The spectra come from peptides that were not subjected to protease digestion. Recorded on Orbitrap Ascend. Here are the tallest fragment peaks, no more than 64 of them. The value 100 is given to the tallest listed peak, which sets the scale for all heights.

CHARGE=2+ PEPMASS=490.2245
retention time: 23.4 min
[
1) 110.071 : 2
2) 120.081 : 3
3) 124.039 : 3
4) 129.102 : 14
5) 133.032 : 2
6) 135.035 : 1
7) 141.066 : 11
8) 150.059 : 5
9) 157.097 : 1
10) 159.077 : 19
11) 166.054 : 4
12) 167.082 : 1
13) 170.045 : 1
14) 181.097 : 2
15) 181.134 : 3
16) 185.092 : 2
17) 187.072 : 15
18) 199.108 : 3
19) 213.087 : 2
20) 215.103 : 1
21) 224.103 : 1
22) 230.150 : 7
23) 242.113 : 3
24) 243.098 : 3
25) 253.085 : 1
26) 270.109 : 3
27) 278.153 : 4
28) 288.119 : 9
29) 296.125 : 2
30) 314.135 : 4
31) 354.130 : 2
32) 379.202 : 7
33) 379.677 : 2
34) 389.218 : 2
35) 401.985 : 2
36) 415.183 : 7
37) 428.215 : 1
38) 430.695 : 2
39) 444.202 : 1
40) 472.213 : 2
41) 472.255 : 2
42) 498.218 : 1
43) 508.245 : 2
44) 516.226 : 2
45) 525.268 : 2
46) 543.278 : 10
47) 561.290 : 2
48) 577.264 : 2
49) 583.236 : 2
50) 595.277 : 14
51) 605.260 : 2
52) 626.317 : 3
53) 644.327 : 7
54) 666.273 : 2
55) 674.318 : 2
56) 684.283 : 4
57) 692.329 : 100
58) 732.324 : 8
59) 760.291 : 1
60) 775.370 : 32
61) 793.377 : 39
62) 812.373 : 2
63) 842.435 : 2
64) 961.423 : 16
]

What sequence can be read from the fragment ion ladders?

Precursor: m/z 490.2245; charge: 2+; neutral mass: 978.434 Da.

y series read C-terminus first; origin at water plus a proton (19.018):
y1 150.059: +131.041 = M
y2 278.153: +128.094 = K
y3 379.202: +101.049 = T
y4 508.245: +129.043 = E
y5 595.277: +87.032 = S
y6 692.329: +97.052 = P
y7 793.377: +101.048 = T
Beyond the last y ion, up to the whole peptide (MH+): 186.06 = a gap that may be W, or A + D, or E + G (this step gives no order)

b series, read from the N-terminus, beginning at a proton (1.007):
b(n) 187.072: +186.065 = a gap that may be W, or A + D, or E + G (this step gives no order)
b(n) 288.119: +101.047 = T

These steps get as far as [186.065 Da]TPSETKM, leaving the gaps open.

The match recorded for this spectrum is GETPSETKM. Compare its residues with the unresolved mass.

186.065 Da is GE, whose residues add up to 186.064.
Calculated mass 978.433 Da; observed 978.434 Da.

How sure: very high
Labelled peaks:
| m/z | ion |
|---|---|
| 150.059 | y1 |
| 157.097 | int PS-CO |
| 159.077 | a2 |
| 167.082 | int PS-H2O |
| 181.097 | int TP-H2O |
| 185.092 | int PS |
| 187.072 | b2 |
| 199.108 | int TP |
| 230.150 | int TK |
| 270.109 | b3-H2O |
| 278.153 | y2 |
| 288.119 | b3 |
| 296.125 | int PSE-H2O |
| 314.135 | int PSE |
| 379.202 | y3 |
| 415.183 | int ETPS |
| 508.245 | y4 |
| 543.278 | int PSETK |
| 577.264 | y5-H2O |
| 583.236 | b6-H2O |
| 595.277 | y5 |
| 674.318 | y6-H2O |
| 684.283 | b7-H2O |
| 692.329 | y6 |
| 775.370 | y7-H2O |
| 793.377 | y7 |
| 812.373 | b8-H2O |